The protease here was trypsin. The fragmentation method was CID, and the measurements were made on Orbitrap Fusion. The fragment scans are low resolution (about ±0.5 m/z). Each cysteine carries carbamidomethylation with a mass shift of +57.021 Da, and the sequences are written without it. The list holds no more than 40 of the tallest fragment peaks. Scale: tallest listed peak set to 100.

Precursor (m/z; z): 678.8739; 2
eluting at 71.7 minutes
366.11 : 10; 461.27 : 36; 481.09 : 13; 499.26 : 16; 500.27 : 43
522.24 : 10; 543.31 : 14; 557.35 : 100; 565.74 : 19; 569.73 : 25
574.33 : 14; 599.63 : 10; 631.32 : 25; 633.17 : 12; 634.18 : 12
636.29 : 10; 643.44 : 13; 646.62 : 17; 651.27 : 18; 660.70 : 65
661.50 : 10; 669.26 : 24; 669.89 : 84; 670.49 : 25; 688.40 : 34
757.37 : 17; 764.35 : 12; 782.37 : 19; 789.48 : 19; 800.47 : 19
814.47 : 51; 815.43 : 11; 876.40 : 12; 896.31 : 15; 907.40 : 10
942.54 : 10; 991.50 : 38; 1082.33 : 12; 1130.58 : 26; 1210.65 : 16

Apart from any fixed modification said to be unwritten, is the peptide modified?
Negative.

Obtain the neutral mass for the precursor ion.
Neutral mass: 1355.733 Da; formula: (m/z − 1.00728) × 2.

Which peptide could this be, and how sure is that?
{"LLSTQGSIGPLDR": "confident, 99%"}

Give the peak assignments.
557.35 y(5); 669.89 parent-H2O++; 814.47 y(8); 500.27 y(4); 1130.58 y(11); 800.47 b(8); 565.74 y(11)++; 782.37 b(8)-H2O; 757.37 y(7); 543.31 b(5); 815.43 y(8) isotope; 942.54 y(9); 522.24 y(10)++

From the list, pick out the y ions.
y4, y5, y7, y8, y9, y10 and y11.